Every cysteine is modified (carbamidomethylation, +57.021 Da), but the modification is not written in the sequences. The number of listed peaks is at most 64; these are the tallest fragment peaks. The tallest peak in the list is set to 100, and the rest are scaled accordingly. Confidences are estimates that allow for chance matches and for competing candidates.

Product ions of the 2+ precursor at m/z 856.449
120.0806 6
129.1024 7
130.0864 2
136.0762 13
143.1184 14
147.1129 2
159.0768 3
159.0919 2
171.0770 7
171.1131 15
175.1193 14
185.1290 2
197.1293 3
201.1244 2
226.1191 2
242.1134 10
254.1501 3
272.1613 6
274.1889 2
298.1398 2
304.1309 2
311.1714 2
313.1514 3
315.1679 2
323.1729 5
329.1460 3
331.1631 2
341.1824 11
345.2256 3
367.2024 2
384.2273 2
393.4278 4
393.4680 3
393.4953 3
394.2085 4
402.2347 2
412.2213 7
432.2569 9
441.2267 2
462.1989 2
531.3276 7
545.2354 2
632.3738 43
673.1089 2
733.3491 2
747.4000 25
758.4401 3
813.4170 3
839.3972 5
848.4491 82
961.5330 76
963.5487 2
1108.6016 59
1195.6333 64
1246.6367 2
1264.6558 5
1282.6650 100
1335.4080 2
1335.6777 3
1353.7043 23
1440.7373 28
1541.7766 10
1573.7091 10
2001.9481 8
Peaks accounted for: y1 175.1193; y2 274.1889; y3 345.2256; y4 432.2569; y5 531.3276; y6 632.3738; y7 747.4000; y8 848.4491; y9 961.5330; y10 1108.6016; y11 1195.6333; y12 1282.6650; y13 1353.7043; y14 1440.7373; y15 1541.7766; b2 171.1131; b3 272.1613; y12-H2O 1264.6558; b3-H2O 254.1501; b4-H2O 341.1824; b5-H2O 412.2213; b8-H2O 733.3491; a2 143.1184; SA internal 159.0768; VT internal 201.1244; imm(F) 120.0806
Leading candidate: AVTSASSFITDTVSAVR
Probability: 99%
Modified residues: none | Intensity explained: 82% | Measured neutral mass: 1710.883 Da

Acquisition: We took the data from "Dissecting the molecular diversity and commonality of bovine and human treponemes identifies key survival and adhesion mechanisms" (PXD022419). Recorded for this sample: organism: Treponema phagedenis; material: cell pellet. The protease here was trypsin. Recorded on Q Exactive.